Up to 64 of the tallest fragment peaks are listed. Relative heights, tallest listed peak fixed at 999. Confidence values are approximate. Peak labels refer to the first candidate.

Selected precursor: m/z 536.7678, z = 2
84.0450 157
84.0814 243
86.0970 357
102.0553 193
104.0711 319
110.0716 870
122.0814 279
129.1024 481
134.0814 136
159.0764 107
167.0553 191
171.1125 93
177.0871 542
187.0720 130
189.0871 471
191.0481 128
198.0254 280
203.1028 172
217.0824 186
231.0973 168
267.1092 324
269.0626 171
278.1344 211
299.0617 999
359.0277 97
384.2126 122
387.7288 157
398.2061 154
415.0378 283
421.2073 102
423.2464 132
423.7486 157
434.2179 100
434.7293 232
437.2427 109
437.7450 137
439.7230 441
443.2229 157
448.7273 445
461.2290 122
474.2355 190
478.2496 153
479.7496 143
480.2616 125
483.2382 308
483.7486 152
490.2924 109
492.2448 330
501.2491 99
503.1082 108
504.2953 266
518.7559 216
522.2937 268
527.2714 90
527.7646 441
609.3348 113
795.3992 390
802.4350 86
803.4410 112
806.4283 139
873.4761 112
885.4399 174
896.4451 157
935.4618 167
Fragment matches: y2 = 177.0871; y3 = 278.1344; y8 = 806.4283; y9 = 935.4618; b2 = 267.1092; b5 = 609.3348; b7 = 795.3992; b7++ = 398.2061; b8 = 896.4451; b8++ = 448.7273; b9++ = 492.2448; y2-H2O = 159.0764; b8-H2O++ = 439.7230; b9-H2O++ = 483.2382; precursor-H2O++ = 527.7646; imm. E-H2O = 84.0450; imm. K-NH3 = 84.0814; imm. L/I = 86.0970; imm. E = 102.0553; imm. H = 110.0716
Likeliest peptide: HEKTLGETSA
Probability correct: 99%
Error: +1.3 ppm | Explained intensity: 42% | Bond coverage: 6 of 9 | Protein match: Telomere-associated protein RIF1 (RIF1, Q5UIP0) | Residues: 1486-1495

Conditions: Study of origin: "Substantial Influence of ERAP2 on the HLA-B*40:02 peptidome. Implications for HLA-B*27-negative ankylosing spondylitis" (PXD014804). Sample: Homo sapiens. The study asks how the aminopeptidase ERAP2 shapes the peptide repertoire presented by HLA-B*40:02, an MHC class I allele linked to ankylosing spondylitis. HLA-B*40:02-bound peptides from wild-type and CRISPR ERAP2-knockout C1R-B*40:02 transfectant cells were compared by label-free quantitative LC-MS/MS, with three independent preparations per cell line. Experimental condition: strain: HMy2.C1R transfected with HLA-B*40:02; material: B lymphoblastoid cells; extract: HLA class I-bound peptides (W6/32 immunoaffinity, acid elution). Note that the peptides were measured with no protease digestion. Fragment spectra were generated by HCD and measured on Q Exactive.